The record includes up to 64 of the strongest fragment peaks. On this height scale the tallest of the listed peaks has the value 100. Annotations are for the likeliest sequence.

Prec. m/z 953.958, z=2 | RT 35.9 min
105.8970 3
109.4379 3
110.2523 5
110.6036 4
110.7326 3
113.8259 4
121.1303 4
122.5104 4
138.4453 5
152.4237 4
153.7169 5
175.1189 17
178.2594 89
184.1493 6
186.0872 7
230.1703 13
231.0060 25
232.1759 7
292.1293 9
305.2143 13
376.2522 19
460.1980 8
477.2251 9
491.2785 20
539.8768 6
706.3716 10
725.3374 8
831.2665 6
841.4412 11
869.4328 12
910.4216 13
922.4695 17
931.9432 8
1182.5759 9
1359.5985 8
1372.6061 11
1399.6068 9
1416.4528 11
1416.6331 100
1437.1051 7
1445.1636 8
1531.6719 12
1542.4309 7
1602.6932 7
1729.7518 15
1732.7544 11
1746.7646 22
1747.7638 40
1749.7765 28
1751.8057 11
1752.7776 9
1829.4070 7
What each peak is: y1 = 175.12, tag ion = 305.21, b1 = 376.25, y4-NH3 = 460.20, y4 = 477.23, b2 = 491.28, b5 = 706.37, y6 = 725.34, a6 = 841.44, b6 = 869.43, y8 = 910.42, b9 = 1182.58, y12 = 1359.60, y13-NH3 = 1399.61, y13 = 1416.63, y14 = 1531.67
Possible sequences:
- [TMTpro]-ADGGTYQGQFTNGMR (confidence 99%)
Mods: a TMTpro tag on the N-terminus
Calculated monoisotopic mass: 1905.8964 Da
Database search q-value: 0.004
Protein's organism: Mus musculus

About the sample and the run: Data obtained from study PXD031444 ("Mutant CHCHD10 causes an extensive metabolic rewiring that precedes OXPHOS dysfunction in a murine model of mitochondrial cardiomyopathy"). The biological material was derived from Mus musculus. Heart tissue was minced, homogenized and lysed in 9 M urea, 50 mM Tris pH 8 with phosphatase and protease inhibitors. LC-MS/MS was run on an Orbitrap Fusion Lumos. Recorded for this sample: material: heart. The enzyme used for digestion was trypsin. Mass spectrometer Orbitrap Fusion Lumos, fragmentation HCD.